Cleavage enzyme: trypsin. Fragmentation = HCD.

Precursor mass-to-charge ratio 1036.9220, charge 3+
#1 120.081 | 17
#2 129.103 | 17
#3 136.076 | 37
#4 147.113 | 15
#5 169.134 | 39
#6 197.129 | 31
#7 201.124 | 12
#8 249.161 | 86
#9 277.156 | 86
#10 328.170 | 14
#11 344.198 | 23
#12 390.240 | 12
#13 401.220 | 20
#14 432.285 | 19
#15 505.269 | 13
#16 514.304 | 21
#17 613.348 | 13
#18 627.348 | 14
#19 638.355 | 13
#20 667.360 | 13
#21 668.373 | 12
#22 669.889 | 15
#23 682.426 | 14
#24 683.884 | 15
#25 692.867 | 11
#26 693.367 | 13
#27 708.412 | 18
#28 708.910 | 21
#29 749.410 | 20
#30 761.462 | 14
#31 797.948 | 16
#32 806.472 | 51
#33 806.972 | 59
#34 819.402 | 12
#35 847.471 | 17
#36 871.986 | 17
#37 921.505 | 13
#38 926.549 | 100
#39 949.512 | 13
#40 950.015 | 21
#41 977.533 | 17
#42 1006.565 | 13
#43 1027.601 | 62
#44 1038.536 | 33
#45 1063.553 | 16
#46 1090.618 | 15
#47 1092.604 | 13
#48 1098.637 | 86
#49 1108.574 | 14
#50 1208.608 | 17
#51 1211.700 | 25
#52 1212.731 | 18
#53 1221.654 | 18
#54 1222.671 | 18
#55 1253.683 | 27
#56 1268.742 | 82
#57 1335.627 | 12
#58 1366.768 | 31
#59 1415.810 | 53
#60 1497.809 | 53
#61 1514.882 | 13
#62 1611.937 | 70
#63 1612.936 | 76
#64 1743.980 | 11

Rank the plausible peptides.
IYIDKKYETVIMPVFGIATPFHIATIK (confident, 99%)

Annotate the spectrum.
imm. F: 120.081
y1-H2O: 129.103
imm. Y: 136.076
y1: 147.113
PV-CO internal: 169.134
PV internal: 197.129
TV internal: 201.124
a2: 249.161
b2: 277.156
MPV internal: 328.170
PVF internal: 344.198
b3: 390.240
PVFG internal: 401.220
y4: 432.285
b4: 505.269
y9 2+: 514.304
b10 2+: 627.348
PFHIAT internal: 667.360
y6: 682.426
b11 2+: 683.884
y13 2+: 708.412
y13 2+ iso1: 708.910
b12 2+: 749.410
b6: 761.462
y15-NH3 2+: 797.948
y15 2+: 806.472
y15 2+ iso1: 806.972
b14 2+: 847.471
y16 2+: 871.986
y8: 926.549
b16 2+: 949.512
b16 2+ iso1: 950.015
y9: 1027.601
y10: 1098.637
b10: 1253.683
y12: 1268.742
b11: 1366.768
y13: 1415.810
b12: 1497.809
y14: 1514.882
y15: 1611.937
y15 iso1: 1612.936

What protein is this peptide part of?
FACT complex subunit SPT16 (SUPT16H, Q9Y5B9), residues 529 to 555.

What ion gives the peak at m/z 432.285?
What appears at m/z 432.285 is y4, namely the last 4 residues (ATIK), charge 1+.